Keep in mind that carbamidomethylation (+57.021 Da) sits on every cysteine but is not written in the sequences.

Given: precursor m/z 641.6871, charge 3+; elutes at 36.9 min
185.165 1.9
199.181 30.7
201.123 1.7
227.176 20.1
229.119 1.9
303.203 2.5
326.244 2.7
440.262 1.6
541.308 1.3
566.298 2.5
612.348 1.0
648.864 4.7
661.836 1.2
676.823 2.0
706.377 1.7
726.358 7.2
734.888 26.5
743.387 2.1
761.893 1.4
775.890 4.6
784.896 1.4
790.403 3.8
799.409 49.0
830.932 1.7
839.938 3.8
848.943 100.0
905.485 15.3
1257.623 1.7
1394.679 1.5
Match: LLVEGDNLRAVMATHGVK
Estimated probability: 99%
Mods: none | Formula: C83H143N25O25S | Theoretical neutral mass: 1922.0408 Da | Precursor mass error: -0.7 ppm | Bond coverage: 11 of 17 | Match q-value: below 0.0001
Peak annotations: y16^2 = 848.94, y15^2 = 799.41, a2 = 199.18, y14^2 = 734.89, b2 = 227.18, y17^2 = 905.49, y7-NH3 = 726.36, y12^2 = 648.86, y15-H2O^2 = 790.40, y16-H2O^2 = 839.94, b3 = 326.24, y16^3 = 566.30, y3 = 303.20, y7 = 743.39, internal VE = 229.12, b16-NH3^2 = 830.93, y13^2 = 706.38, internal VE-CO = 201.12, y4 = 440.26, y5 = 541.31, y6 = 612.35

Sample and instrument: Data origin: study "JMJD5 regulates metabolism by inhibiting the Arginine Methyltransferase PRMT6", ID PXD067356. Organisms in this study: Homo sapiens and Mus musculus. Sample conditions: genotype: JMJD5 catalytically dead mutant. Digestion: trypsin. Recorded with HCD fragmentation (instrument: Orbitrap Fusion Lumos).